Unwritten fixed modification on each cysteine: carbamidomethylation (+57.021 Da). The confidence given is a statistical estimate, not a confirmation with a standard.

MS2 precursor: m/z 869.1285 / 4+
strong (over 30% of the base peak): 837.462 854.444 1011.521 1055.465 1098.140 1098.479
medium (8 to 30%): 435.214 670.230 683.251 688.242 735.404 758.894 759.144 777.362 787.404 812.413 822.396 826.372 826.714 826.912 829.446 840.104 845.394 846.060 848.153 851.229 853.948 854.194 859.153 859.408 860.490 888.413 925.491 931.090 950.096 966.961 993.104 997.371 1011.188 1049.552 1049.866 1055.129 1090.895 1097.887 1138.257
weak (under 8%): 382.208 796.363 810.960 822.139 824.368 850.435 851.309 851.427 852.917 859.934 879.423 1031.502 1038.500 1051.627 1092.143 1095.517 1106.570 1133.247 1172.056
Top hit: SEAREDLAALEKDFEEVGAESAEGAGEGEGEEY
Confidence: probable, 90%
Other candidates: n/a
Elemental formula: C144H217N37O63 | Precursor error: -1.9 ppm | Intensity explained: 32% | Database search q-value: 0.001 | Order not fixed by the main ion series: S1-E15, E16-V17, G18-E20, S21-E23, A25-E27, G30-E31
Matched peaks: 683.251 (y_6) | 997.371 (y_10) | 852.917 (b_15(2+)) | 966.961 (b_17(2+)) | 1095.517 (b_20(2+)) | 826.372 (b_23(3+)) | 845.394 (b_24(3+)) | 931.090 (b_27(3+)) | 950.096 (b_28(3+)) | 993.104 (b_29(3+)) | 1055.129 (b_31(3+)) | 1098.140 (b_32(3+)) | 851.309 (y_8-H2O) | 1055.465 (b_31(3+) isotope) | 1098.479 (b_32(3+) isotope)

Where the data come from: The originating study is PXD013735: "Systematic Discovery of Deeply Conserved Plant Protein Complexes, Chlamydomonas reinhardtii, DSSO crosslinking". organism=Chlamydomonas reinhardtii. Experimental condition: run type: fraction series; strain: UTEX 90; material: whole-cell native extract; treatment: DSSO crosslinking (0.5 mM, 1 hour); extract: size exclusion chromatography fraction of native extract; fraction: SEC fraction 6. Digestion enzyme: chymotrypsin. Precursors were fragmented using CID; instrument: Orbitrap Fusion Lumos.